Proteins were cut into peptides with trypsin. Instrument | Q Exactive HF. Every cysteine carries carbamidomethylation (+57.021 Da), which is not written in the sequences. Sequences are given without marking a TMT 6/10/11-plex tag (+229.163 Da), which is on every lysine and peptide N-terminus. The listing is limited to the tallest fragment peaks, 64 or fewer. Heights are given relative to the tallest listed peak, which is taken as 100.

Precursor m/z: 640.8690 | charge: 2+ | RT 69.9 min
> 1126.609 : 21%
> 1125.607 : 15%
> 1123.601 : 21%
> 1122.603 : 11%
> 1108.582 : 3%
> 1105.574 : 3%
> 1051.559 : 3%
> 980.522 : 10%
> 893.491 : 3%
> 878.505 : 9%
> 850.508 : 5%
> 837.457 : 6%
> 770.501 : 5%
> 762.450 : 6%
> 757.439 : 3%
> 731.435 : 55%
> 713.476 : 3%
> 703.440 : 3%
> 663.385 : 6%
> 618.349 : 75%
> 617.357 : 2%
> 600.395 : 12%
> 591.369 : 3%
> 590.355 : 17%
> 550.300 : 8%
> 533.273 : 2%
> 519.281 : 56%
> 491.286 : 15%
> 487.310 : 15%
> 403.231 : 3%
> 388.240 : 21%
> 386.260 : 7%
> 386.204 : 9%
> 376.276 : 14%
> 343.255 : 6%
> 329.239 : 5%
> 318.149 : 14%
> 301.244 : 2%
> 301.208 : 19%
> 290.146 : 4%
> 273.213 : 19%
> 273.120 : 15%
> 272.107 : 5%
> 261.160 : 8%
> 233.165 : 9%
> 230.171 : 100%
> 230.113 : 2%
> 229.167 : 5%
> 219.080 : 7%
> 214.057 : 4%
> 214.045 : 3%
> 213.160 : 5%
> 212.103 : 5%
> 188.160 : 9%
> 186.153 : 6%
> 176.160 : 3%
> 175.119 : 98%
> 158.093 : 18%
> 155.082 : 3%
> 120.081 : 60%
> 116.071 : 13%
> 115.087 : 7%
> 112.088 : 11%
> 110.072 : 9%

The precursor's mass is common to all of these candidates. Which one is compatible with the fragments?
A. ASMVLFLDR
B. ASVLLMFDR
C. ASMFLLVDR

The answer is A, ASMVLFLDR. Count the b and y ions that match: 14 for A, 9 for B and 8 for C.

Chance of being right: 0.99
Interpreted peaks: Imm-R-NH3 (112.088); Imm-F (120.081); y1-NH3 (158.093); y1 (175.119); internal VL (213.160); internal SM (219.080); cleaved tag (230.171); internal LF-CO (233.165); internal LF (261.160); y2-NH3 (273.120); a1 (273.213); y2 (290.146); b1 (301.208); internal SMV (318.149); y3-NH3 (386.204); b2 (388.240); y3 (403.231); a3 (491.286); b3 (519.281); y4-NH3 (533.273); y4 (550.300); a4 (590.355); b4 (618.349); y5 (663.385); a5 (703.440); b5 (731.435); y6 (762.450); a6 (850.508); b6 (878.505); y7 (893.491); y8 (980.522)